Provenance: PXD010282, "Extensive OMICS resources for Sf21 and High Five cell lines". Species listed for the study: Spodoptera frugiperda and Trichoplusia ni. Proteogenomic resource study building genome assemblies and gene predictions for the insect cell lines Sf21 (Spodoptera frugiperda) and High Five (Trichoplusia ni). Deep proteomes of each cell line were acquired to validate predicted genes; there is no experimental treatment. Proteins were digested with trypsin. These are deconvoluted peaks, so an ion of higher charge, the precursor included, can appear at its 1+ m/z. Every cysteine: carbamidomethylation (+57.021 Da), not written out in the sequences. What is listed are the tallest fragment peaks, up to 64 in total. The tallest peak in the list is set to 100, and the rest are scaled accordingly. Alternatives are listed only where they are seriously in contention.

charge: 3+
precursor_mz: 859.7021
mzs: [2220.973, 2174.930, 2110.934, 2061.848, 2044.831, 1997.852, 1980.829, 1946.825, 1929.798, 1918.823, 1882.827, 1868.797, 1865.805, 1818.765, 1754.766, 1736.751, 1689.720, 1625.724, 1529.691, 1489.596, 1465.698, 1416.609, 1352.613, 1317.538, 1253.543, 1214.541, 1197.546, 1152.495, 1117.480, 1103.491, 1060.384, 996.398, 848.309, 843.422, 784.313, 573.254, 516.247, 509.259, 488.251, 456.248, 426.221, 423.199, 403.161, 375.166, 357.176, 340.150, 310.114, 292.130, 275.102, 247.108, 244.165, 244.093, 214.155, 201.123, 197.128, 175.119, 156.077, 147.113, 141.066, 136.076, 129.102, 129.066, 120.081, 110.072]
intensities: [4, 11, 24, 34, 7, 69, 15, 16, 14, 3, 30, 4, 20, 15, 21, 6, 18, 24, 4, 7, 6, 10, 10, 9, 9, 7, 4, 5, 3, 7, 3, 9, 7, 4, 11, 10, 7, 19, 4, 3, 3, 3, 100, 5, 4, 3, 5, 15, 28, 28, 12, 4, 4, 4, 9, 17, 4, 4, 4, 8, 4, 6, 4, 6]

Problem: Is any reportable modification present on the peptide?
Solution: Yes, the following: cyclisation to pyroglutamate on the N-terminus and oxidation on M17.

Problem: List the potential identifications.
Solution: (-17.03)-QYQIDQECLVTRPDCDM(+15.99)HNR, probability 99%

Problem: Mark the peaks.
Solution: 110.07: immonium H, 136.08: immonium Y, 175.12: y1, 201.12: VT internal, 244.09: DQ internal, 247.11: a2, 275.10: b2, 292.13: YQ internal, 357.18: QID internal, 375.17: a3, 403.16: b3, 426.22: y3, 488.25: a4, 509.26: y4-CH4SO, 516.25: b4, 573.25: y4, 784.31: y6-CH4SO, 848.31: y6, 996.40: y8-CH4SO, 1060.38: y8, 1152.50: y9-CH4SO, 1253.54: y10-CH4SO, 1317.54: y10, 1352.61: y11-CH4SO, 1416.61: y11, 1465.70: y12-CH4SO, 1529.69: y12, 1625.72: y13-CH4SO, 1689.72: y13, 1754.77: y14-CH4SO, 1818.77: y14, 1882.83: y15-CH4SO, 1929.80: y15-NH3, 1946.83: y15, 1997.85: y16-CH4SO, 2044.83: y16-NH3, 2061.85: y16, 2110.93: y17-CH4SO, 2174.93: y17

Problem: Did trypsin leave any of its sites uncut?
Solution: No missed sites.

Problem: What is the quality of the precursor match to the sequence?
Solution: Error +0.1 ppm vs. calculated m/z 859.7020.